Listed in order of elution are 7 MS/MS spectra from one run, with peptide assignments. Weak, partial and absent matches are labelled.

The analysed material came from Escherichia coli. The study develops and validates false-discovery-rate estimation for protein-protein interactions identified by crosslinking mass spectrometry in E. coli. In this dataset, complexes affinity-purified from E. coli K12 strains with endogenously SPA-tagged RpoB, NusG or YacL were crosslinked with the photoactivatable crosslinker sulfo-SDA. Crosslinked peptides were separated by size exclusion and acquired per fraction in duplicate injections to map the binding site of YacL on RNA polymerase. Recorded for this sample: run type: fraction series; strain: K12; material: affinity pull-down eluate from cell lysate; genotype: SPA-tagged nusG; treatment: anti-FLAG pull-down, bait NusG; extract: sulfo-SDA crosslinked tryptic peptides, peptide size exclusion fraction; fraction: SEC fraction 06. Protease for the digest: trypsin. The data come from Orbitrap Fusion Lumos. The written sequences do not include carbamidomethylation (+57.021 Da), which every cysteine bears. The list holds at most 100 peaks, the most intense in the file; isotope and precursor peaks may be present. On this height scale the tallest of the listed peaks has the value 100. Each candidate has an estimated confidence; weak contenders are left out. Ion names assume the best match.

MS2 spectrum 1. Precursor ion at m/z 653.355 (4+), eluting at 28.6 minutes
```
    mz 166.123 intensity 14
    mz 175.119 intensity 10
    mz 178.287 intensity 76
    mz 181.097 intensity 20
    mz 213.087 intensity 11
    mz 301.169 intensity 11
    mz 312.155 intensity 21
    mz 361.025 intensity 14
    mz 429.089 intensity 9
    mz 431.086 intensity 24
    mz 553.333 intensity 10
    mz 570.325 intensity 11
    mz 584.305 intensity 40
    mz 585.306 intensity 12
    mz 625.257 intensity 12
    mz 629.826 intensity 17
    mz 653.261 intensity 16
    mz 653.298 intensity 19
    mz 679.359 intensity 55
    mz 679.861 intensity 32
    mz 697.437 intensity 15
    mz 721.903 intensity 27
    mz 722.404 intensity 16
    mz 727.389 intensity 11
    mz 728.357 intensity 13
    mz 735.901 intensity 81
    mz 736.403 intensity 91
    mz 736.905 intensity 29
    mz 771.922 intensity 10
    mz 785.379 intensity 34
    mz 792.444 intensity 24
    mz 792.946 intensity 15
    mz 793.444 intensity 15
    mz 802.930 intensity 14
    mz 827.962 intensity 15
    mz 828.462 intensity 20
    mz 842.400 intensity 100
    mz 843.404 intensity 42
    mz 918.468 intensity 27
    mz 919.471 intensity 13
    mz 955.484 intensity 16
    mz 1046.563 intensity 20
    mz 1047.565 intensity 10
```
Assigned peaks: no assignments
First choice: none found

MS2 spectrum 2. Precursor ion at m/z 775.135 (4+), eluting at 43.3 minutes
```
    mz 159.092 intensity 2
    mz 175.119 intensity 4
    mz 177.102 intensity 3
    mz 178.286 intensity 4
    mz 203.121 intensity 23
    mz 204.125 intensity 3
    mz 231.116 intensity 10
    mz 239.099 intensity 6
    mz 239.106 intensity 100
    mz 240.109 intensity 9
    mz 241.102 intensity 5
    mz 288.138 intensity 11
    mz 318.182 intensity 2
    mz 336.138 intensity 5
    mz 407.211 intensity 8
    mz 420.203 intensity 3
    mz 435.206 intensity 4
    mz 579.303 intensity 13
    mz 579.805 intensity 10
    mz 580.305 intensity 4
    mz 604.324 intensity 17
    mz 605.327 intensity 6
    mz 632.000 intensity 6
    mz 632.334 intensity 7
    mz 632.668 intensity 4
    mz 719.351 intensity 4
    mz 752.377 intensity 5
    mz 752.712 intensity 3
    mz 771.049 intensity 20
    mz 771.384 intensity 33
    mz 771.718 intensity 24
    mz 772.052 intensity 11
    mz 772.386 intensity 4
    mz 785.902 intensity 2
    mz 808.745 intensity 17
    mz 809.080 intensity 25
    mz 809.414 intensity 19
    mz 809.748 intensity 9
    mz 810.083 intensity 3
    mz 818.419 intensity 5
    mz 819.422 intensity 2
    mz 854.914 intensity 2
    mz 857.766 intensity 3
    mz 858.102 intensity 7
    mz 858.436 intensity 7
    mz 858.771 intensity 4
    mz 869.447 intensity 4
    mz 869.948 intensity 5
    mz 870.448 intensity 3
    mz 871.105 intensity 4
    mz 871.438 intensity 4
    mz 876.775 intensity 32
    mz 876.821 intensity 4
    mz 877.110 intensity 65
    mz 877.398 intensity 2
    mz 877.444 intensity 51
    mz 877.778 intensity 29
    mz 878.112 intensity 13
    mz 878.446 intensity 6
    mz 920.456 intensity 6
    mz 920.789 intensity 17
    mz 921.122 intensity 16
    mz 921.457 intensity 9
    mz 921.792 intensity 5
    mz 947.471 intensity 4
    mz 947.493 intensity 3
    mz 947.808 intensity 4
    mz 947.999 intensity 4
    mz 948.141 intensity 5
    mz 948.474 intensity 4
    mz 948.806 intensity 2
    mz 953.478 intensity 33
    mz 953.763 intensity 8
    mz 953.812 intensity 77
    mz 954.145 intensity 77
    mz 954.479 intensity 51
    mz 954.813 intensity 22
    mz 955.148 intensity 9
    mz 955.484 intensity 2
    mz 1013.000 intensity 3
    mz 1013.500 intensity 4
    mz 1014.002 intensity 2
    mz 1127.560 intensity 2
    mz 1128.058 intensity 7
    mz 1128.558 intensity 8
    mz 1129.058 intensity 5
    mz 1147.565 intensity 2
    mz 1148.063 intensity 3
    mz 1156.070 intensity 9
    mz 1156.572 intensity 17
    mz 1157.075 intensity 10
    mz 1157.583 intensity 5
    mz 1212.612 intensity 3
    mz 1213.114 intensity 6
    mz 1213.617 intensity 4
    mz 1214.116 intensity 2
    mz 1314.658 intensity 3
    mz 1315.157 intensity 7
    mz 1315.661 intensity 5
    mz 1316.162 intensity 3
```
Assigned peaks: no assignments
First choice: unassigned

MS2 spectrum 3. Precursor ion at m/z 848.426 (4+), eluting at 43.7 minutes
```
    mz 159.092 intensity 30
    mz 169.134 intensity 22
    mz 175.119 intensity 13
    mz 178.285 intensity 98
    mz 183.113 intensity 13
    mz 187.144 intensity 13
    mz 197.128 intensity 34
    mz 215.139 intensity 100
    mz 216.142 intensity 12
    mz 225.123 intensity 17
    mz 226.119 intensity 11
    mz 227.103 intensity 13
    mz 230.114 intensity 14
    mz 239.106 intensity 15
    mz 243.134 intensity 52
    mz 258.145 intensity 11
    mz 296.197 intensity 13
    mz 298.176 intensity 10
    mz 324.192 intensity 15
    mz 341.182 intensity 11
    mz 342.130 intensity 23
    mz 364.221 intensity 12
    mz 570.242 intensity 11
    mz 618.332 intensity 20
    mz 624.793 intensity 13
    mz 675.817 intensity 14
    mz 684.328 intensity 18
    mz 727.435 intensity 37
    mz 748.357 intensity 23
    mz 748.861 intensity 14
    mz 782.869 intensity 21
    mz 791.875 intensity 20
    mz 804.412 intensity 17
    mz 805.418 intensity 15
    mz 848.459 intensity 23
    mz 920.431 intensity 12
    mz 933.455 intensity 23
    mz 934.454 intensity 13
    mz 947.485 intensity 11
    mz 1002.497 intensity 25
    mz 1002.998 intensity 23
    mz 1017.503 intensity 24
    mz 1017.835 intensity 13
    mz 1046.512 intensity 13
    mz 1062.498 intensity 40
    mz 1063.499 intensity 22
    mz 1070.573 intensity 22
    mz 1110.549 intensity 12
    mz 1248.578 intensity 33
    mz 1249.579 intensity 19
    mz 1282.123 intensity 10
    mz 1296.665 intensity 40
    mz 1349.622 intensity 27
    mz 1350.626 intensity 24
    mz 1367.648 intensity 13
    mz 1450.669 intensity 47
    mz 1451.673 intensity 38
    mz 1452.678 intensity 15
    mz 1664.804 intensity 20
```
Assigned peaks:
  159.092 imm W
  215.139 a_2
  216.142 a_2 isotope
  225.123 b_2-H2O
  227.103 int(PE)
  230.114 int(TQ)
  243.134 b_2
  258.145 int(SGL)
  324.192 b_3-H2O
  341.182 int(KDP)
  342.130 int(DPE)
  618.332 y_5
  624.793 y_9 2+
  804.412 y_6
  805.418 y_6 isotope
  933.455 y_7
  934.454 y_7 isotope
  1002.497 y_16 2+
  1002.998 y_16 2+ isotope
  1062.498 y_8
  1063.499 y_8 isotope
  1248.578 y_9
  1249.579 y_9 isotope
  1282.123 y_22 2+
  1349.622 y_10
  1350.626 y_10 isotope
  1450.669 y_11
  1451.673 y_11 isotope
  1452.678 y_11 2nd isotope
  1664.804 y_13
First choice: ELVSGLTQSATGKDPEITITTWEEWNSNRK (probable)

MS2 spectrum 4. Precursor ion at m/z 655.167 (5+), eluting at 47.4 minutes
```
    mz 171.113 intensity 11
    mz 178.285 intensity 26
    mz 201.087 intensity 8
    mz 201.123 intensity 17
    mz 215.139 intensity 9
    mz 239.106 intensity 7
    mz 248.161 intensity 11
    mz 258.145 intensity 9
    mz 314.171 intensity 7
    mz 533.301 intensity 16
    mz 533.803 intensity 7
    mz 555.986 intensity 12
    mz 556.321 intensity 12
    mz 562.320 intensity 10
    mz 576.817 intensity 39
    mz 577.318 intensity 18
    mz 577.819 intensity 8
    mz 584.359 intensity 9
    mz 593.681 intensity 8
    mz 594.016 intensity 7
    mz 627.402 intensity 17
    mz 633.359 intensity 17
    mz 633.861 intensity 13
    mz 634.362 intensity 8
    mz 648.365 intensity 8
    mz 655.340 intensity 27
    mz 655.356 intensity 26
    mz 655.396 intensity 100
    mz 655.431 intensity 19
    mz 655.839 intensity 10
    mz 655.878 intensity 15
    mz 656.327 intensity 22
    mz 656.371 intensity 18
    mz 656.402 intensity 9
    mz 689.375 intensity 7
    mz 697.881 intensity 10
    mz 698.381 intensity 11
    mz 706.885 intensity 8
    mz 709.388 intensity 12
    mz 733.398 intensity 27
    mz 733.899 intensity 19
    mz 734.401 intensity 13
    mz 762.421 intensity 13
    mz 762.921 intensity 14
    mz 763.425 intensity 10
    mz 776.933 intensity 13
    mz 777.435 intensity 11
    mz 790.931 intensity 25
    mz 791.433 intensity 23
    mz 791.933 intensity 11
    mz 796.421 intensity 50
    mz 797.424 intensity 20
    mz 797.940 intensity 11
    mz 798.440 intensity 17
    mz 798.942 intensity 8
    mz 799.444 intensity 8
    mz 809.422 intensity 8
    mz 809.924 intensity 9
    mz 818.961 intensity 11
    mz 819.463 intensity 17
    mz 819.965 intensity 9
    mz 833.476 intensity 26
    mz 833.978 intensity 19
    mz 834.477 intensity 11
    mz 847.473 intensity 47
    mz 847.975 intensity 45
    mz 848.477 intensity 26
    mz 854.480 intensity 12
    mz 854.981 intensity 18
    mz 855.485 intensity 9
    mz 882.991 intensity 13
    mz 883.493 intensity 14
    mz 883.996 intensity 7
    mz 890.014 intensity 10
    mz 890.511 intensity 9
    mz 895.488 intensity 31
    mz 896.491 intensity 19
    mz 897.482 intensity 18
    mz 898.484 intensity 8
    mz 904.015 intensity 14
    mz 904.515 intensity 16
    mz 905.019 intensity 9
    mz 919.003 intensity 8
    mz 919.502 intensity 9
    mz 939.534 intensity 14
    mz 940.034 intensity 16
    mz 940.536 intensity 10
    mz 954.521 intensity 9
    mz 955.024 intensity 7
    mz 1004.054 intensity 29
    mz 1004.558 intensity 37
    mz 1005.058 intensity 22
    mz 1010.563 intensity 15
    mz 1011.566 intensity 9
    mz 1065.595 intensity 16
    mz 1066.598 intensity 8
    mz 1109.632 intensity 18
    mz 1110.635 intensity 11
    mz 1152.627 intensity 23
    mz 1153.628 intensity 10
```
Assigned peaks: no assignments
First choice: not identified

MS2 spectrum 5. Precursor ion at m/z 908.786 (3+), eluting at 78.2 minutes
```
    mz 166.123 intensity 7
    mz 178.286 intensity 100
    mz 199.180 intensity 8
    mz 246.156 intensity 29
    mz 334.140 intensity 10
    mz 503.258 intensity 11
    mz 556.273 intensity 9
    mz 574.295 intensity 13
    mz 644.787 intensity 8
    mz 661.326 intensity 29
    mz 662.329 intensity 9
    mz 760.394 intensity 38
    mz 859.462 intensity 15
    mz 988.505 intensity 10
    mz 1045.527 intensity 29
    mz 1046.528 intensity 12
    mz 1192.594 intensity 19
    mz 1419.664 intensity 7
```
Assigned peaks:
  199.180 a_2
  246.156 y_2
  334.140 int(FGE)
  503.258 y_5
  556.273 int(PATSAQ)
  574.295 y_6
  661.326 y_7
  662.329 y_7 isotope
  760.394 y_8
  859.462 y_9
  988.505 y_10
  1045.527 y_11
  1046.528 y_11 isotope
  1192.594 y_12
  1419.664 b_13
First choice: LLPATSAQEEYDTLFGEVVSAAADAR (probable)

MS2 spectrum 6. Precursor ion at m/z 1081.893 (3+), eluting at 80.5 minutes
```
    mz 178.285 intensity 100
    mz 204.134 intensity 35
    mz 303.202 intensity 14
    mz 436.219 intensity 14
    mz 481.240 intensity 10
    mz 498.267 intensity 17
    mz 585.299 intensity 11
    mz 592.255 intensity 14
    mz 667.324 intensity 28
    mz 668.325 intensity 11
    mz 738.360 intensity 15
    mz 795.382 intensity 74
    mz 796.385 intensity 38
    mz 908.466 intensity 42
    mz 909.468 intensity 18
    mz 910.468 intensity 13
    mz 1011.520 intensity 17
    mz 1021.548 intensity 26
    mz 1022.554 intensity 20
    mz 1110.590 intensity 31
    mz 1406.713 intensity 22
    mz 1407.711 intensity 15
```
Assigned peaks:
  204.134 y_2
  303.202 y_3
  481.240 b_5-NH3
  498.267 b_5
  585.299 b_6
  667.324 y_6
  668.325 y_6 isotope
  738.360 y_7
  795.382 y_8
  796.385 y_8 isotope
  908.466 y_9
  909.468 y_9 isotope
  910.468 y_9 2nd isotope
  1011.520 b_11
  1021.548 y_10
  1022.554 y_10 isotope
  1110.590 b_12
  1406.713 y_14
  1407.711 y_14 isotope
First choice: LGNNVSIGANAVIESGVELGDNVIIGAGCFVGK (probable)

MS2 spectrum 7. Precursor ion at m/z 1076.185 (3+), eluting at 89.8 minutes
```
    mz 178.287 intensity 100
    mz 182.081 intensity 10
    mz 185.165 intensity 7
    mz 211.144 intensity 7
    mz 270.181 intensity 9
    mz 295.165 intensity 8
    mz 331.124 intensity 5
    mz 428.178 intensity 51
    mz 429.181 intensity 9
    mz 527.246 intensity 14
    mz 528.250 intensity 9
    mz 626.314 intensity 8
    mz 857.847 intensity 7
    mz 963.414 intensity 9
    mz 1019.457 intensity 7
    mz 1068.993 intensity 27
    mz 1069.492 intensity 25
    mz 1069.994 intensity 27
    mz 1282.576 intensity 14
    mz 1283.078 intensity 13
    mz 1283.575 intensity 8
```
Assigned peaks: no assignments
First choice: unassigned